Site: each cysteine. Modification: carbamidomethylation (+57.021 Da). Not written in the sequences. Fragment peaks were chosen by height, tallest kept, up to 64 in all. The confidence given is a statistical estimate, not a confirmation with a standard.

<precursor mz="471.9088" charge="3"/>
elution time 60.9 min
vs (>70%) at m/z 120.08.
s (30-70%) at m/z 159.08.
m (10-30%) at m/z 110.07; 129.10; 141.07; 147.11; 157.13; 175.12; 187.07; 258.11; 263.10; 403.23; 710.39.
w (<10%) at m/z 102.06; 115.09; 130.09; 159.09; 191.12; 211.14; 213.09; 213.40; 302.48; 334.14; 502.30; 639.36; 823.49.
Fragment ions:
y1 +K	147.11
y4 +ANA	403.23
y5 +V	502.30
y6 +H	639.36
y7 +A	710.39
y8 +L	823.49
b2 +DA	187.07
b3 +F	334.14
y1-H2O	129.10
y1-NH3	130.09
a2	159.08
DAA internal	258.11
FD internal	263.10
imm(H)	110.07
imm(F)	120.08
Leading candidate: DAFDAALAHVANAK
Confidence in the match: secure
Precursor error: -0.2 ppm; Bond coverage: 8 of 13; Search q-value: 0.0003; Order taken from the database: D1-A2, D4-A6, A11-A13

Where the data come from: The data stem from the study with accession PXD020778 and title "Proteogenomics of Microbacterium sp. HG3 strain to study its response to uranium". Sample species: Microbacterium sp. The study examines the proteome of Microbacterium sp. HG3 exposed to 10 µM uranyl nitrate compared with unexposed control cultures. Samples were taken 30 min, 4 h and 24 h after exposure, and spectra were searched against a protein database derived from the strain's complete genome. Conditions of this sample: strain: HG3. Enzyme used for proteolysis: trypsin. Tandem mass spectra were obtained on Q Exactive HF.